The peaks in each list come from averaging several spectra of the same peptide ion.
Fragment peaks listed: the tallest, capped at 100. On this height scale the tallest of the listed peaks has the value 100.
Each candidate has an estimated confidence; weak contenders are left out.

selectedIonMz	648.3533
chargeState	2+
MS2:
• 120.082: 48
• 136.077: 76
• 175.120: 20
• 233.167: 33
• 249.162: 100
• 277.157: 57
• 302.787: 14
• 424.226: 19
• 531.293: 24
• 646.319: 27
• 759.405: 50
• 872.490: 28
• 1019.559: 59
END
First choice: YIFIIDEINR 99%
PTMs: none; Monoisotopic mass: 1294.6921 Da; Share of listed intensity explained: 92%; Cleavages seen: 6 of 9; Taxon: Escherichia coli; Stretches of unproven order: Y1-I2, E7-N9
Annotated peaks:
175.120 y1+
531.293 y4+
646.319 y5+
759.405 y6+
872.490 y7+
1019.559 y8+
277.157 b2+
424.226 b3+
249.162 a2+
120.082 immonium F
136.077 immonium Y

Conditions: Taxonomy: Escherichia coli. Fragmentation was carried out by HCD.